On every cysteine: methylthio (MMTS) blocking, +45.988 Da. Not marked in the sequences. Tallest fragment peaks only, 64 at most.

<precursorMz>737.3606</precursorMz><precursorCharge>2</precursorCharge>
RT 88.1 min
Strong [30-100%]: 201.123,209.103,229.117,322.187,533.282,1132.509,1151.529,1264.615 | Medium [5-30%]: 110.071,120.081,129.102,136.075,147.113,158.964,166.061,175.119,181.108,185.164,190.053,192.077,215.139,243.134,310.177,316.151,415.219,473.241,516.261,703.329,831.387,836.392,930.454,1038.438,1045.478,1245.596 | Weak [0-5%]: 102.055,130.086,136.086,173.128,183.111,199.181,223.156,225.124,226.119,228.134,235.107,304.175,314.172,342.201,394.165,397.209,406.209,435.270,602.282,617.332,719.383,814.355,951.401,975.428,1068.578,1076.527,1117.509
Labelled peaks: 102.06 = immonium E, 129.10 = y_1-H2O, 130.09 = y_1-NH3, 136.08 = immonium Y, 147.11 = y_1, 201.12 = a_2, 229.12 = b_2, 310.18 = y_2, 316.15 = internal LSD, 342.20 = b_3, 415.22 = internal LSDV, 473.24 = y_3, 602.28 = y_4, 703.33 = y_5, 814.36 = y_6-NH3, 831.39 = y_6, 930.45 = y_7, 1045.48 = y_8, 1132.51 = y_9, 1245.60 = y_10
Likeliest peptide: VELSDVQTEYYK
ID confidence: 99%
Could also be: none
Mods: none; Chemical formula: C66H100N14O24; Precursor mass error: +2.1 ppm; Cleavages seen: 10 of 11; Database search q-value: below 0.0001; Protein match: Chromo domain-containing protein 1 (CHD1, P32657); Neutral mass: 1472.707 Da; Order not fixed by the main ion series: V1-E2

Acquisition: Organism: Saccharomyces cerevisiae. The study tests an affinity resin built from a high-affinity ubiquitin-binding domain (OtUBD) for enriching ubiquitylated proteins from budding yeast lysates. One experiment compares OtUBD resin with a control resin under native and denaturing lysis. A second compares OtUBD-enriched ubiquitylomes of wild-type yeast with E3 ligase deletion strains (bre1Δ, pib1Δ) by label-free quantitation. Recorded for this sample: material: whole cell lysate, affinity pulldown eluate; medium: YPD; time: mid-exponential phase. The proteins underwent trypsin digestion. Acquisition was done on Q Exactive.